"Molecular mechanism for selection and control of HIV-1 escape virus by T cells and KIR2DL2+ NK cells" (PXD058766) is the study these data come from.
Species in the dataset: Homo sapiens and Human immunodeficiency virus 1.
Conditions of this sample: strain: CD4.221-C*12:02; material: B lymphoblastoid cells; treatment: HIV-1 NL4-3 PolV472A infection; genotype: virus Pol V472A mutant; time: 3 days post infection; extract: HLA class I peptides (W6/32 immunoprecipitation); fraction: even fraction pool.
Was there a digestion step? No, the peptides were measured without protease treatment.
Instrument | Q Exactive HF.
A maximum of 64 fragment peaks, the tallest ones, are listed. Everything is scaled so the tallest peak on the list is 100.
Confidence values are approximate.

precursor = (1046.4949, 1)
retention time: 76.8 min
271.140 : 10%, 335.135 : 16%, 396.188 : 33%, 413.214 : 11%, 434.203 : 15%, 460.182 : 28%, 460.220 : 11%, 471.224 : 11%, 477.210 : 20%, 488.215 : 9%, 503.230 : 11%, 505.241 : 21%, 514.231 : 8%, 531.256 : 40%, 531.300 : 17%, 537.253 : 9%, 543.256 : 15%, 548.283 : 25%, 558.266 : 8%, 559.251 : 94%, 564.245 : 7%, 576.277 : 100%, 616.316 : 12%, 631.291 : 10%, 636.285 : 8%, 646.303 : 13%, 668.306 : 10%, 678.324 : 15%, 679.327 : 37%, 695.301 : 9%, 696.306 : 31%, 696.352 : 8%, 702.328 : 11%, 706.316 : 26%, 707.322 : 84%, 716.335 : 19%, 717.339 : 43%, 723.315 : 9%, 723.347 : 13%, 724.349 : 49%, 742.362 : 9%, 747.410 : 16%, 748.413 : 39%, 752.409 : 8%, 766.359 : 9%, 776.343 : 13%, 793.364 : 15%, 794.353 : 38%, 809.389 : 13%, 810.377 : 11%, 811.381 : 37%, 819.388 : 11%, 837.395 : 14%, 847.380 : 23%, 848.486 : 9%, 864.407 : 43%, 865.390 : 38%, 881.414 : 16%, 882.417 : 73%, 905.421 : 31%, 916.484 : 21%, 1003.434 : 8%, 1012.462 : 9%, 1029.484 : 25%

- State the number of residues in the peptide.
  It has 10 residues.

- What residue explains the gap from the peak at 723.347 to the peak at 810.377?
  A gap of 87.030 fits serine (S), residue mass 87.032.

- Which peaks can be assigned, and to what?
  [(471.22, "y4"), (477.21, "b5"), (576.28, "b6 +V"), (723.35, "b7 +F"), (810.38, "b8 +S"), (881.41, "b9 +A"), (460.18, "b5-NH3"), (558.27, "b6-H2O"), (559.25, "b6-NH3"), (706.32, "b7-NH3"), (548.28, "a6"), (271.14, "internal-GNV"), (335.14, "internal-YGN"), (434.20, "internal-YGNV")]

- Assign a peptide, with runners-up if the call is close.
  1) AAYGNVFSAF [0.99]

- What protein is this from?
  WD repeat-containing protein 36 (WDR36, Q8NI36, Homo sapiens), residues 83 to 92.